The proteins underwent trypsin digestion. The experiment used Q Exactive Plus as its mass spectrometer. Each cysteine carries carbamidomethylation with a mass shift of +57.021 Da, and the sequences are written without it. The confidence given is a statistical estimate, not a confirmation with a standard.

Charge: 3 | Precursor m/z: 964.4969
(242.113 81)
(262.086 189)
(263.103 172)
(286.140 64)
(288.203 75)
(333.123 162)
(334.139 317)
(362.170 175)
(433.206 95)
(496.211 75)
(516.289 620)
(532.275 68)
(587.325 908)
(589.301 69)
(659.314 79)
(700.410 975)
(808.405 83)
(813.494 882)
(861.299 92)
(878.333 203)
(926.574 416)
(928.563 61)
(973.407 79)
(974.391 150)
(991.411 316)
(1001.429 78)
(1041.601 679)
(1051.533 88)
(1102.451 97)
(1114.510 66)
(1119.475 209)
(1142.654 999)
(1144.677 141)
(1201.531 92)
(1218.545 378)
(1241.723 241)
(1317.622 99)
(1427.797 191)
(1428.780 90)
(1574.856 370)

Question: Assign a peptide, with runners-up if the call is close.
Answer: TCATDTNNIQVVFDAVTDIIIANNLR (prob. 90%)

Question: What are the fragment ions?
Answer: 262.086 (b2), 263.103 (int. FD), 286.140 (int. DAV), 288.203 (y2), 333.123 (b3), 334.139 (int. FDA), 362.170 (int. VFD), 433.206 (int. VFDA), 516.289 (y4), 587.325 (y5), 700.410 (y6), 813.494 (y7), 861.299 (b8-NH3), 878.333 (b8), 926.574 (y8), 973.407 (b9-H2O), 974.391 (b9-NH3), 991.411 (b9), 1041.601 (y9), 1102.451 (b10-NH3), 1119.475 (b10), 1142.654 (y10), 1218.545 (b11), 1241.723 (y11), 1317.622 (b12), 1427.797 (y13), 1574.856 (y14)

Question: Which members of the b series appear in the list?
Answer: b2, b3, b8, b9, b10, b11 and b12.